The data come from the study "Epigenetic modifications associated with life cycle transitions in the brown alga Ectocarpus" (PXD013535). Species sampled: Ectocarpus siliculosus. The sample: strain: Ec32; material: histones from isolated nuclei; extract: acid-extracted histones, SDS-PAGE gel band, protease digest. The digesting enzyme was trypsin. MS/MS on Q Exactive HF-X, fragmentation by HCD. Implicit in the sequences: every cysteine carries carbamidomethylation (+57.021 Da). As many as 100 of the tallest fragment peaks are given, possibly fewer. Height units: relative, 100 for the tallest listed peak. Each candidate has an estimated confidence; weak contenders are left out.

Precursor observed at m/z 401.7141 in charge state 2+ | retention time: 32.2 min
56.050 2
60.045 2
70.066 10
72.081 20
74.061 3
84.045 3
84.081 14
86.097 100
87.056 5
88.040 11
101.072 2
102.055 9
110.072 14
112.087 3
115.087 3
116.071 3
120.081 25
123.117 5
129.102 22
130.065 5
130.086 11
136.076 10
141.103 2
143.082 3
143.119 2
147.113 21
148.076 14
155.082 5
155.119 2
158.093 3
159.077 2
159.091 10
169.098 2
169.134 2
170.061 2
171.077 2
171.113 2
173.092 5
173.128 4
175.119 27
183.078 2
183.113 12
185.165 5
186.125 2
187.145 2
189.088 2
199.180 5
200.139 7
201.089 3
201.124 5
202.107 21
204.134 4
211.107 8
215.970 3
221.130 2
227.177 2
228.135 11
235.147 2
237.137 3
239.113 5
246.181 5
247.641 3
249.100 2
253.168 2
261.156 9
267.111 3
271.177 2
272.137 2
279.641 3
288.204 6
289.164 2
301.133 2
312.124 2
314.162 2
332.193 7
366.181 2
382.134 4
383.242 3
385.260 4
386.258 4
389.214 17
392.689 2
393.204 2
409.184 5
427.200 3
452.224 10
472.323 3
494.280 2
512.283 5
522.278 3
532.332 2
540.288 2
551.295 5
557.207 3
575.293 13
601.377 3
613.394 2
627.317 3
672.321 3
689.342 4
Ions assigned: [(84.081, "Imm-K-NH3"), (86.097, "Imm-L/I"), (87.056, "Imm-N"), (129.102, "y1-H2O"), (130.086, "y1-NH3"), (147.113, "y1"), (159.091, "Imm-W"), (186.125, "y2-H2O"), (200.139, "a2"), (204.134, "y2"), (211.107, "b2-NH3"), (228.135, "b2"), (261.156, "y3"), (332.193, "y4"), (389.214, "y5"), (393.204, "parent-NH3++"), (575.293, "y6"), (689.342, "y7")]
ID: LNWGAGGK [firm]
Precursor mass error: +0.4 ppm | From protein: RRM domain-containing protein (Esi_0144_0071, D7FKJ7) | Position in protein: 92-99 | Species: Ectocarpus siliculosus | Stretches of unproven order: none